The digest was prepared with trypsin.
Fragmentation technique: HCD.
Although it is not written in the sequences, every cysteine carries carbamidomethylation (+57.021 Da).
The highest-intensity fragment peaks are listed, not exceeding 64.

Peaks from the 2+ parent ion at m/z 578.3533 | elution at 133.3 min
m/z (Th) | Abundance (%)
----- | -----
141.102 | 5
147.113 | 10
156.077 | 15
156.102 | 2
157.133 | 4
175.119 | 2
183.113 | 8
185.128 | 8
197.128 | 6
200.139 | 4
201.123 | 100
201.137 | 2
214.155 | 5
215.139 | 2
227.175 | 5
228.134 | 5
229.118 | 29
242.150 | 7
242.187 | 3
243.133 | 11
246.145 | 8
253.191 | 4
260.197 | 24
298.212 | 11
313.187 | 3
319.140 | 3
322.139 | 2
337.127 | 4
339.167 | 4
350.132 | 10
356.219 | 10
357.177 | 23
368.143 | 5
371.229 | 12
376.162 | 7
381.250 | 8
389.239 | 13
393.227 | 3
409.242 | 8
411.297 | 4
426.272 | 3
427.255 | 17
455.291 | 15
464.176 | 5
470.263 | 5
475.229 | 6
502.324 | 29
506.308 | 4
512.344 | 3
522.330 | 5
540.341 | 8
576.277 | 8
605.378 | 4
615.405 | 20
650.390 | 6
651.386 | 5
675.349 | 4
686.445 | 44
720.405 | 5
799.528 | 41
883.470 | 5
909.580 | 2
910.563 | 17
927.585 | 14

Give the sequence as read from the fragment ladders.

The precursor ion (m/z 578.3533, charge 2+) has a neutral mass of 1154.692 Da.

Here is the y series, read from the C-terminus and starting from water plus a proton (19.018):
y1 147.113: +128.095 = K
y2 260.197: +113.084 = L/I
y3 389.239: +129.042 = E
y4 502.324: +113.085 = L/I
y5 615.405: +113.081 = L/I
y6 686.445: +71.040 = A
y7 799.528: +113.083 = L/I
y8 927.585: +128.057 = Q
MH+ exceeds the last y ion by 228.11, corresponding to a mass that would fit D + L/I, or E + V

b ions, from the N-terminus, starting at a proton (1.007):
b2 229.118: +228.111 = a mass that would fit D + L/I, or E + V, or M + P
b3 357.177: +128.059 = Q
b4 470.263: +113.086 = L/I

Reading, N- to C-terminus: [228.111]QLALLELK (unresolved stretches are given as masses). I and L are not distinguished.

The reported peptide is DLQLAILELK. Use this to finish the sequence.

228.111 Da is DL, whose residues add up to 228.111.
Calculated mass 1154.691 Da; observed 1154.692 Da.

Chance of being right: 99%
Annotated peaks:
147.113  y(1) +K
260.197  y(2) +L
389.239  y(3) +E
502.324  y(4) +L
615.405  y(5) +I
686.445  y(6) +A
799.528  y(7) +L
927.585  y(8) +Q
229.118  b(2) +DL
357.177  b(3) +Q
470.263  b(4) +L
242.187  y(2)-18
371.229  y(3)-18
909.580  y(8)-18
910.563  y(8)-17
455.291  y(8)-18(2+)
339.167  b(3)-18
201.123  a(2)
157.133  internal LA-28
185.128  internal LA
214.155  internal LQ-28
215.139  internal LE-28
227.175  internal IL
242.150  internal LQ
243.133  internal LE
298.212  internal LAI
313.187  internal QLA
356.219  internal ILE
411.297  internal LAIL
426.272  internal LQLA
427.255  internal AILE
Likely also present: NIDYDQVYDVLAFR (3+, m/z 577.62): y(1) 175.119, b(2) 228.134, y(3) 393.227, y(4) 506.308, y(5) 605.378, y(6) 720.405, y(7) 883.470